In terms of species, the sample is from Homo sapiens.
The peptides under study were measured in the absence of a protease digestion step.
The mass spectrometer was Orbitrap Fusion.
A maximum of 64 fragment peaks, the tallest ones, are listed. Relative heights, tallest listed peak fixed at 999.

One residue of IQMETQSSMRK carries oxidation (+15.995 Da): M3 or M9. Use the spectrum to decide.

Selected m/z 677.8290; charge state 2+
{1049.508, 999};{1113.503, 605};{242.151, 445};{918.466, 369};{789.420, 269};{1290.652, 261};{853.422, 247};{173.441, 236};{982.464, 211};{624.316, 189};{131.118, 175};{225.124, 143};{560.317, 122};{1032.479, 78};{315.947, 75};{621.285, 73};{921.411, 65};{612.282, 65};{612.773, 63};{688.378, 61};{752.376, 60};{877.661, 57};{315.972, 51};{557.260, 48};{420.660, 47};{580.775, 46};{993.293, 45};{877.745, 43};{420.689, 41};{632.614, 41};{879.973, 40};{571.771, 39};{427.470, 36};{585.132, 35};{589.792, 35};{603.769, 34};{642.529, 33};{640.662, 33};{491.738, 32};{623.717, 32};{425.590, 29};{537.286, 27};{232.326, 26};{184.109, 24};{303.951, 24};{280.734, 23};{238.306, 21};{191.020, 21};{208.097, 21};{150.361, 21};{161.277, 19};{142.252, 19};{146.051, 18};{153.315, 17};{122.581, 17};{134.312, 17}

y5 at 624.316, y7 at 853.422 and y8 at 982.464 can be explained by M9 but not by M3. With the modification at M9, the peptide reads IQMETQSSM[Oxidation]RK.

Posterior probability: 99%
Ion assignments:
1049.51 → y9-CH4SO
1113.50 → y9
242.15 → b2
918.47 → y8-CH4SO
789.42 → y7-CH4SO
853.42 → y7
982.46 → y8
624.32 → y5
225.12 → b2-NH3
560.32 → y5-CH4SO
621.29 → y10(2+)
612.28 → y10-H2O(2+)
612.77 → y10-NH3(2+)
688.38 → y6-CH4SO
752.38 → y6
557.26 → y9(2+)
491.74 → y8(2+)
537.29 → y4